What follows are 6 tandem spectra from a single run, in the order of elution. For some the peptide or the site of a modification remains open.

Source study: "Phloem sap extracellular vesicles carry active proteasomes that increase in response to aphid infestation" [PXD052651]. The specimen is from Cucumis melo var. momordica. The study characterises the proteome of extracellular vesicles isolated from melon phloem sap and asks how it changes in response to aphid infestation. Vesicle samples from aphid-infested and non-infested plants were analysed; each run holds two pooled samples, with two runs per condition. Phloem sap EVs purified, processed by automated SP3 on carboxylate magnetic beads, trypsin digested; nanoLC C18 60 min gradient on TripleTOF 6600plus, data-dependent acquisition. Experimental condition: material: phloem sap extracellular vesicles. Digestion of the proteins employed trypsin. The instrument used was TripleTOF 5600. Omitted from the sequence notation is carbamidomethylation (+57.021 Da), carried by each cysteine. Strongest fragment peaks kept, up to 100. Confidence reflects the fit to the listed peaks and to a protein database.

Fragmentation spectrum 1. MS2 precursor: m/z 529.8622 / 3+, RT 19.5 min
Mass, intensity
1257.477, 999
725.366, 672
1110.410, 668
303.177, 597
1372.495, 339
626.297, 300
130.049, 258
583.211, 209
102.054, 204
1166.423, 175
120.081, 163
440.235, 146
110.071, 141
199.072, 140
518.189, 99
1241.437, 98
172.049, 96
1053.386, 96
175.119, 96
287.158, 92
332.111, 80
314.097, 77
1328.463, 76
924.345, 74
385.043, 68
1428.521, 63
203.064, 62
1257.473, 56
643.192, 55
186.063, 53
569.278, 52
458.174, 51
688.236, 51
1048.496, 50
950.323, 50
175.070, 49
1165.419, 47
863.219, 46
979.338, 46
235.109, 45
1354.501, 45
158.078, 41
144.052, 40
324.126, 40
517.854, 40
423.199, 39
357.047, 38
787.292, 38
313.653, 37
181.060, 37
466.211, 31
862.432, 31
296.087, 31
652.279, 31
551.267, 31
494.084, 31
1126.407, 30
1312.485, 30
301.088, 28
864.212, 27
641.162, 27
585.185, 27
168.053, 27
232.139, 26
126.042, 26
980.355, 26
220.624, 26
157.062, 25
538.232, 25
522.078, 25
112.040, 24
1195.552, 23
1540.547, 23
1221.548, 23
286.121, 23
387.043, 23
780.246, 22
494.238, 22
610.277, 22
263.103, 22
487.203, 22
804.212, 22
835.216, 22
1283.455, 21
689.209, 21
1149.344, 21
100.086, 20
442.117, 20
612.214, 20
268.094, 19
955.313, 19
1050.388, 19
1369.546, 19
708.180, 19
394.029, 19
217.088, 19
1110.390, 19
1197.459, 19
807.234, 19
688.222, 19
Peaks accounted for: imm E 102.054, y9-H2O(2+) 518.189, y8 924.345, y9 1053.386, b11 1110.390
Suggested sequence: MDGGSSESPDM[Oxidation]GCNK (0.30)
Neutral mass: 1586.565 Da

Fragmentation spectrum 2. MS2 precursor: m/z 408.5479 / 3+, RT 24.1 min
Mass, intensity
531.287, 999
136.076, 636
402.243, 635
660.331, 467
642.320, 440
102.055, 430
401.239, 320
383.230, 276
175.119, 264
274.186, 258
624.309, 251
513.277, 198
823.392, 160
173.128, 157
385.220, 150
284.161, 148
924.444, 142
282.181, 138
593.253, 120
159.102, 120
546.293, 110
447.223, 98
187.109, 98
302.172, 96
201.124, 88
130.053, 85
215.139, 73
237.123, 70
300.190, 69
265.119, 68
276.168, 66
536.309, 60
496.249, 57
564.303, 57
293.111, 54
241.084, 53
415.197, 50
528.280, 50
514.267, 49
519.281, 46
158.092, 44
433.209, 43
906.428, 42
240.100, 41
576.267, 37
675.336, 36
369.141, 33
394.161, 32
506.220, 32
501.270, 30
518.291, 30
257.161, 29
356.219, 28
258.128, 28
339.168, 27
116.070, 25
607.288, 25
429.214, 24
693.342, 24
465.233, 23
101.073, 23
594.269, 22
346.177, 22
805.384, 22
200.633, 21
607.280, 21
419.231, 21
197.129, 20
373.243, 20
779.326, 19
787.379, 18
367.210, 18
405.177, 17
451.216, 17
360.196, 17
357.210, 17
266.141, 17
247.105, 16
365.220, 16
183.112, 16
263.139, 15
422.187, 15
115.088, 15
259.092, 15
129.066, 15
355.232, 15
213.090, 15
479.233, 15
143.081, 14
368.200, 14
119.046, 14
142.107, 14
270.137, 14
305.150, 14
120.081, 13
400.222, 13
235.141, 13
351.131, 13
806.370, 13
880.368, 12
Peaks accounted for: none
Suggested sequence: no confident match
Neutral mass: 1222.622 Da

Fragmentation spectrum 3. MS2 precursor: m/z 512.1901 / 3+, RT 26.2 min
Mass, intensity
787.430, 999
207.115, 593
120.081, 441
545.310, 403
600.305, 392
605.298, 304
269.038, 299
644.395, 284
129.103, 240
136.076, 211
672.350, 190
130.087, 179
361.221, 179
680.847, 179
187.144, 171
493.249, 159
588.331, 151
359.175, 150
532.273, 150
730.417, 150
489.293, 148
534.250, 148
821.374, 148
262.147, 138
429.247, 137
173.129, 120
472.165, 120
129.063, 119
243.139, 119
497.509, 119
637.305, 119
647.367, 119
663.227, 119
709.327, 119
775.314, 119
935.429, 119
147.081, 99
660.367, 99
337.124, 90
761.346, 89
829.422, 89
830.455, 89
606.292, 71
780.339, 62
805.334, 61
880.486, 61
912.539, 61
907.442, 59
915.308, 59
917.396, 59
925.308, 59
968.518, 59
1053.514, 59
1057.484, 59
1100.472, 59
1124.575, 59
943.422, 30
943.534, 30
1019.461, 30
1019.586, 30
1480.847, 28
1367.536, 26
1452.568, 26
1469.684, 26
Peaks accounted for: none
Suggested sequence: unidentified
Neutral mass: 1533.548 Da

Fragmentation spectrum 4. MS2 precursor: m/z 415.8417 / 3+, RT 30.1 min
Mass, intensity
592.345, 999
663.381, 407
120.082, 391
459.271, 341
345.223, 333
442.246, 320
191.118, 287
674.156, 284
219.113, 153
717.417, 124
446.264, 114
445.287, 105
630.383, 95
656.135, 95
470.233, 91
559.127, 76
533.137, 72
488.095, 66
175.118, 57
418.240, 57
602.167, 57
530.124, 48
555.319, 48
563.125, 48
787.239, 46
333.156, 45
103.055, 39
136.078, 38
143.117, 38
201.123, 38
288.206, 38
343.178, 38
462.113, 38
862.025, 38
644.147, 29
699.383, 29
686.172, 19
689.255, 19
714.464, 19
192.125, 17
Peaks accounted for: none
Suggested sequence: unknown
Neutral mass: 1244.503 Da

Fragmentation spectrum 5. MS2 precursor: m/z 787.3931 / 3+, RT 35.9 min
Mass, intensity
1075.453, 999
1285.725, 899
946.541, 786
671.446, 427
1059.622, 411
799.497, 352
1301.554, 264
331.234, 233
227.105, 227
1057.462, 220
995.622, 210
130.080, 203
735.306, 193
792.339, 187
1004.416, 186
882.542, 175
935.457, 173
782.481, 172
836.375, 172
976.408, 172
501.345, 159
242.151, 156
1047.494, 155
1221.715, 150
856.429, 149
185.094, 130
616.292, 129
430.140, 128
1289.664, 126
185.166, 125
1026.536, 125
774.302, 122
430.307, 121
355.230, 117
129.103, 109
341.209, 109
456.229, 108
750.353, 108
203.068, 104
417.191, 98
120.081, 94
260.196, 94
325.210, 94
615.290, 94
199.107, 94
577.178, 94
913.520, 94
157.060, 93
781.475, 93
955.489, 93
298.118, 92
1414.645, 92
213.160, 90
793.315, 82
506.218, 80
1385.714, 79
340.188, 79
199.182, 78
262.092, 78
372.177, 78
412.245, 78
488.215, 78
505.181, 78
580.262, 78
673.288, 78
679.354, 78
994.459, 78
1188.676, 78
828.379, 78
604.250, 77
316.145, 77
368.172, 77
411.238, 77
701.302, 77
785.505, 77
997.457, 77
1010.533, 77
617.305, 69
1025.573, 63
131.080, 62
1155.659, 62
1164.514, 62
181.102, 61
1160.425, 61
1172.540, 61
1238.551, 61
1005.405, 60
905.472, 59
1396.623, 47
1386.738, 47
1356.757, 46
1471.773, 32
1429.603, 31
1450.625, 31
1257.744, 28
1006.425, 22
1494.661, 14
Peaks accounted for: y1-H2O 129.103, a2 185.166, int(PE-CO) 199.107, b2 213.160, int(PE) 227.105, int(LGA) 242.151, y2 260.196, y3 331.234, int(PEI) 340.188, int(CGPD) 430.140, y4 430.307, y5 501.345, y7 671.446, b7 735.306, y8-NH3 782.481, b8 792.339, y8 799.497, y9-CH4SO 882.542, y9 946.541, y10-CH4SO 995.622, b10 1004.416, b11-H2O 1057.462, y10 1059.622, b11 1075.453, y11 1188.676, y12-CH4SO 1221.715, y12 1285.725, b13 1301.554, y13 1356.757, b14-H2O 1396.623, b14 1414.645, y14 1471.773
Suggested sequence: VLGASM[Oxidation]CGPDAPEIM[Oxidation]QGIAVALK (0.99)
Elemental formula: C100H170N26O33S3; Explained intensity: 57%; Source protein: Glutathione reductase (E5676_scaffold434G002600, A0A5A7U178); Neutral mass: 2359.157 Da; Residues whose order the peaks leave open: V1-L2, G3-C7, G17-I18, L22-K23

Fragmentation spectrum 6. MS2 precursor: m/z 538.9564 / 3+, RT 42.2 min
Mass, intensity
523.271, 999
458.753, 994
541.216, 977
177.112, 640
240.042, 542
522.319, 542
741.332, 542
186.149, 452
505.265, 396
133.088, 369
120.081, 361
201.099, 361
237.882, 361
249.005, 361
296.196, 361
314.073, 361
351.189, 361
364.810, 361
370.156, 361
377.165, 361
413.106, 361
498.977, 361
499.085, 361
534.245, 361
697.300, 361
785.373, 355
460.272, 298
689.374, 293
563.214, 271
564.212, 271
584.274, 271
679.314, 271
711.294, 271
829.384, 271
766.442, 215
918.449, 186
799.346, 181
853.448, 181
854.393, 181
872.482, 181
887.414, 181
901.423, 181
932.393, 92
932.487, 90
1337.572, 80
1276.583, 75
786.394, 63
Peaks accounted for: none
Suggested sequence: unidentified
Neutral mass: 1613.847 Da